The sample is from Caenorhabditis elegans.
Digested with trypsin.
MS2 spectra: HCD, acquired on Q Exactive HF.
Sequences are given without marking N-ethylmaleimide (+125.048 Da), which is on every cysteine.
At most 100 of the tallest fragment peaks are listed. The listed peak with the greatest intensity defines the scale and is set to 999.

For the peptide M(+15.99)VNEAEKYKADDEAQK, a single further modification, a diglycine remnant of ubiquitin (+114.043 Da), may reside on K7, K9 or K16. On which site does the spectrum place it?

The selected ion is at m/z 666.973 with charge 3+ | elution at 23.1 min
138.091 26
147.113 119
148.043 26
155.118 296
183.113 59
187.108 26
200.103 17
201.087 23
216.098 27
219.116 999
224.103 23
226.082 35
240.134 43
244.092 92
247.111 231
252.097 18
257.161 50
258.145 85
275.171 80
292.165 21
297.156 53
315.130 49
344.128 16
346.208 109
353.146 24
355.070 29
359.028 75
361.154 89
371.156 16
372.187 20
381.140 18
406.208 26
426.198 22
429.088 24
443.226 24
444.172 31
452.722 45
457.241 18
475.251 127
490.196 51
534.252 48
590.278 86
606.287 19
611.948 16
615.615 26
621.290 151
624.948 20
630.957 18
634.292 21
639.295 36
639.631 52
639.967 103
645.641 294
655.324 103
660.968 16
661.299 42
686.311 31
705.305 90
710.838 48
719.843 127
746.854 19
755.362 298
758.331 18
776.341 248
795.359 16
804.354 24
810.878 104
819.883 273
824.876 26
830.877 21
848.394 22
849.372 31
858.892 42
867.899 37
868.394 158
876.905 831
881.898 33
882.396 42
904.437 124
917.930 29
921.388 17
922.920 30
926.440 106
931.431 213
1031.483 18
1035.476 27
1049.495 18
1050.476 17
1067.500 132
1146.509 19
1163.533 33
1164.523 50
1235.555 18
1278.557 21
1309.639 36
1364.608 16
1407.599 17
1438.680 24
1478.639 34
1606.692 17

K7 is the modified position, so the peptide reads M(+15.99)VNEAEK(+114.04)YKADDEAQK. A modification at K7 accounts for y9 2+ at 534.252, y8 at 904.437 and y9 at 1067.500, whereas one at K9 does not. The evidence from y4 at 475.251, y7 at 776.341 and y9 at 1067.500 fits K7 and not K16.

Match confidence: 0.99
Assigned peaks: y2 2+ (138.091), y1 (147.113), b2-CH4SO (183.113), int AQ (200.103), int EA (201.087), int NE-CO (216.098), a2 (219.116), int NE-H2O (226.082), int NE (244.092), b2 (247.111), y2-H2O (257.161), y2-NH3 (258.145), y2 (275.171), int YK (292.165), b3-CH4SO (297.156), int NEA (315.130), b3-NH3 (344.128), y3 (346.208), b3 (361.154), int EK(+114.04) (372.187), int K(+114.04)Y (406.208), b4-CH4SO (426.198), int AEK(+114.04) (443.226), int NEAE (444.172), y8 2+ (452.722), y4-H2O (457.241), y4 (475.251), b4 (490.196), y9 2+ (534.252), y5 (590.278), int AEK(+114.04)Y (606.287), b10-NH3 2+ (639.295), precursor-CH4SO 3+ (645.641), y10 2+ (655.324), precursor-H2O 3+ (660.968), precursor-NH3 3+ (661.299), y6 (705.305), y11-H2O 2+ (710.838), y11 2+ (719.843), y12-NH3 2+ (746.854), y12 2+ (755.362), y7-H2O (758.331), y7 (776.341), y13-H2O 2+ (810.878), y13 2+ (819.883), y14-H2O 2+ (867.899), y14-NH3 2+ (868.394), y14 2+ (876.905), y8 (904.437), y15-NH3 2+ (917.930), y15 2+ (926.440), b8-CH4SO (1031.483), y9-H2O (1049.495), y9-NH3 (1050.476), y9 (1067.500), y10 (1309.639), y11 (1438.680)